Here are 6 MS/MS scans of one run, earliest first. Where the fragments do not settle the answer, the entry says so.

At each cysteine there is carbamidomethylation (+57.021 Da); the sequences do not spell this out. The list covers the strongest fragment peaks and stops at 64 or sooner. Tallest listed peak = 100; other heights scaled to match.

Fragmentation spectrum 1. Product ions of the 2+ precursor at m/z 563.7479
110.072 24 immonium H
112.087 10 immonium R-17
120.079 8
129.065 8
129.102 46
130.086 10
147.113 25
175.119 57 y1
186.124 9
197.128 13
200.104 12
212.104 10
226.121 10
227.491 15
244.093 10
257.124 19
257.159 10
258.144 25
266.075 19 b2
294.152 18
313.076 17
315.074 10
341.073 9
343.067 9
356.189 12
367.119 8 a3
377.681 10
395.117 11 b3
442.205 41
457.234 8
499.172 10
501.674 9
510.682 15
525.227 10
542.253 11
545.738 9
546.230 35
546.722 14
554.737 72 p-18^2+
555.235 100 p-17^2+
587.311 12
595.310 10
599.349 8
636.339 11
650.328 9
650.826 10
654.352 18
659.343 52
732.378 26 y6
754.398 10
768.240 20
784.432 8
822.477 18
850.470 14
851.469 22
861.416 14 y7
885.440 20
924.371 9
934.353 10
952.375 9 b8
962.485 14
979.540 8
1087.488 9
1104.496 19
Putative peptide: QDEHGYISR with a sodium ion in place of a proton (+21.982 Da) (unlocalised) [40%]; something else [60%]

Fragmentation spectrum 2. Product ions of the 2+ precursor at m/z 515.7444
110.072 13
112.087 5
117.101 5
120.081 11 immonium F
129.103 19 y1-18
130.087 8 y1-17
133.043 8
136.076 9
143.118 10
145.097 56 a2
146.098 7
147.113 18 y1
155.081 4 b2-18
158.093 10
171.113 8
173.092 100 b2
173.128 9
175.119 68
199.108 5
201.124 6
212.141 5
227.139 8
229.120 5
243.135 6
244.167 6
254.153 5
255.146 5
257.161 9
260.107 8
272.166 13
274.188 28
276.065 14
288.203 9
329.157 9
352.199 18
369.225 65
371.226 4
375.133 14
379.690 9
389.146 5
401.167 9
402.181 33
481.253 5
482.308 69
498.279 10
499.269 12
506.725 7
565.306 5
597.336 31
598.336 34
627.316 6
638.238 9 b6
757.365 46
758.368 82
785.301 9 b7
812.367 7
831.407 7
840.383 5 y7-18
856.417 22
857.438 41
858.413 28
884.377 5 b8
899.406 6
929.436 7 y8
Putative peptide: TAAENEFVK, carrying a sodium ion in place of a proton (+21.982 Da) at an undetermined site [90%]

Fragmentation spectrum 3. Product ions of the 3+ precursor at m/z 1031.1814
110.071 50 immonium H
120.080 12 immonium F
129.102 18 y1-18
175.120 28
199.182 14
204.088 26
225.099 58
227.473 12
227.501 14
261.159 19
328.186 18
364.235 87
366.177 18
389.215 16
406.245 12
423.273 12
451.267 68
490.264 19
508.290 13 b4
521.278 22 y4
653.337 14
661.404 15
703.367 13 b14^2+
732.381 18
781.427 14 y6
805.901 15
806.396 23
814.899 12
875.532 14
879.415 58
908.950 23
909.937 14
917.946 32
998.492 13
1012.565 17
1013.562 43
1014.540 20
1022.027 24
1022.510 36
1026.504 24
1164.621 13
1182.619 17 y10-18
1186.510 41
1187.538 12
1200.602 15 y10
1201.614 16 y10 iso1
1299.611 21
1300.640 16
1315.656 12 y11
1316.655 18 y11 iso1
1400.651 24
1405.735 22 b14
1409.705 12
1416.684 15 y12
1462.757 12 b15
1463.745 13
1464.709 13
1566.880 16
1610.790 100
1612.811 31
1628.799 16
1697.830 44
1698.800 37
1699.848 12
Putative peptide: LKHEGPGVLSMANAGPNTN[Deamidated]GSQFFICTIK as its M+2 isotope [85%]; something else [15%]

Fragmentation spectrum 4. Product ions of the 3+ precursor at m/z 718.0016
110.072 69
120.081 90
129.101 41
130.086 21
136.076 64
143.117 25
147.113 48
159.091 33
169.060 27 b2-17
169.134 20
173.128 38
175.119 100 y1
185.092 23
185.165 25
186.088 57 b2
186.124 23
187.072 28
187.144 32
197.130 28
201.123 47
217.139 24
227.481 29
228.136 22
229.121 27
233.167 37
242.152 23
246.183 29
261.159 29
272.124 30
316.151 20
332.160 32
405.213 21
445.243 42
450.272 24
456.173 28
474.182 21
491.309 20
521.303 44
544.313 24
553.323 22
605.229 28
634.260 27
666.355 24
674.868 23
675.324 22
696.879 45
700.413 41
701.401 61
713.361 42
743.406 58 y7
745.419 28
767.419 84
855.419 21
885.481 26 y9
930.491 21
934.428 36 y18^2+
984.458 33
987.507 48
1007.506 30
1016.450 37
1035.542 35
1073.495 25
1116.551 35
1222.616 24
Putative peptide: GQVGGEINVEM[Oxidation]DAAPGVDLSR plus a sodium ion in place of a proton (+21.982 Da), site not determined [40%]; something else [60%]

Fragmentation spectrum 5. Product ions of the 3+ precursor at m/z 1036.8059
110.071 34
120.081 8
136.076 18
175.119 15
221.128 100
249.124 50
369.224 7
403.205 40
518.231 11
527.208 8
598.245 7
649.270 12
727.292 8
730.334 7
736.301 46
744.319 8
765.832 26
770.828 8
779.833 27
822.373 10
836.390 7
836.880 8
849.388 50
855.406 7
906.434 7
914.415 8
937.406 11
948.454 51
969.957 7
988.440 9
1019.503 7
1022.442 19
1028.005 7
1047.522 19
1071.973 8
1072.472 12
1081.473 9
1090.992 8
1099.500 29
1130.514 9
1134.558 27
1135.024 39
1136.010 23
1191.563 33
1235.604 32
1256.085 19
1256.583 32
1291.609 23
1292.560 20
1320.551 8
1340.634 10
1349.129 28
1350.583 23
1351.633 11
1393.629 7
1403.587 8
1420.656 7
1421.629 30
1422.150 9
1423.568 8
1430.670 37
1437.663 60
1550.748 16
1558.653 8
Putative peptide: unknown

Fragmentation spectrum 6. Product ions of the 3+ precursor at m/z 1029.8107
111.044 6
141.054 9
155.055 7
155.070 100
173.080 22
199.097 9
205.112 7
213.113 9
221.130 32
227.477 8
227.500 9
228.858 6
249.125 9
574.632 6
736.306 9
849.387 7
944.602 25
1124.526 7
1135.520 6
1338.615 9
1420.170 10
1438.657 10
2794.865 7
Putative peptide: no peptide assigned

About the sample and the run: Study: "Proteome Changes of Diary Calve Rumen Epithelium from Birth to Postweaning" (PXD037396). Species sampled: Bos taurus. Recorded for this sample: strain: Holstein; material: rumen epithelium. For digestion, trypsin was used. Mass spectrometer Q Exactive HF, fragmentation HCD.